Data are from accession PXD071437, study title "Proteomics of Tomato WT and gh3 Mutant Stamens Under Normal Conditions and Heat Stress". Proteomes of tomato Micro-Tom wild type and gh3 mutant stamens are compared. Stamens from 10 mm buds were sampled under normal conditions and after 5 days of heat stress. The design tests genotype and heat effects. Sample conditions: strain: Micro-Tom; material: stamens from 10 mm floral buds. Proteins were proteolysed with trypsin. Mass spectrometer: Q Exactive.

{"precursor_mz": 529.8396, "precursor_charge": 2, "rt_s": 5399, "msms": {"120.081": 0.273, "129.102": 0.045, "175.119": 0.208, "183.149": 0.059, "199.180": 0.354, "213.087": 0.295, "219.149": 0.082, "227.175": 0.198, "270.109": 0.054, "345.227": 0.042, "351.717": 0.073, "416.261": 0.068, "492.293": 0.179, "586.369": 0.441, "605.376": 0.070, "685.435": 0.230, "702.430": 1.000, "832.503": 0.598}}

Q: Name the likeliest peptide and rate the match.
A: LIFVGLAGIR, 0.99

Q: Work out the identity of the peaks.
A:
m/z 120.081: Imm-F
m/z 175.119: y1
m/z 199.180: a2
m/z 227.175: b2
m/z 345.227: y3
m/z 416.261: y4
m/z 586.369: y6
m/z 685.435: y7
m/z 832.503: y8

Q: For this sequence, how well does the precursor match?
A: Against the calculated m/z of 529.8397, the error is -0.1 ppm.